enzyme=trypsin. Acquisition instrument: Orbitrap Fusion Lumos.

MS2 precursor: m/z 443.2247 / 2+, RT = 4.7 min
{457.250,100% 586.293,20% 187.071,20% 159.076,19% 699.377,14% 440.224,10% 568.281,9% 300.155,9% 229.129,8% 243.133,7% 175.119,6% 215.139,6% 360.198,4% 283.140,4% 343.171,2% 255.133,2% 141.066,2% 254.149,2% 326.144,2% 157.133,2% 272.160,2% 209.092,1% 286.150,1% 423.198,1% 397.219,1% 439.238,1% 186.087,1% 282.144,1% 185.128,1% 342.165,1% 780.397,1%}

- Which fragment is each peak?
  internal-AL-CO 157.133 | a2 159.076 | y1 175.119 | internal-AL 185.128 | internal-GQ 186.087 | b2 187.071 | internal-LE-CO 215.139 | y4^2 229.129 | internal-LE 243.133 | a3 272.160 | b3-H2O 282.144 | internal-PGQ 283.140 | y2-NH3 286.150 | b3 300.155 | y3-NH3 343.171 | y3 360.198 | y4-H2O 439.238 | y4-NH3 440.224 | y4 457.250 | y5-H2O 568.281 | y5 586.293 | y6 699.377

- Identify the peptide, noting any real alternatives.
  DALEPGQR (very high)

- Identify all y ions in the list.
  y1, y3, y4, y5 and y6.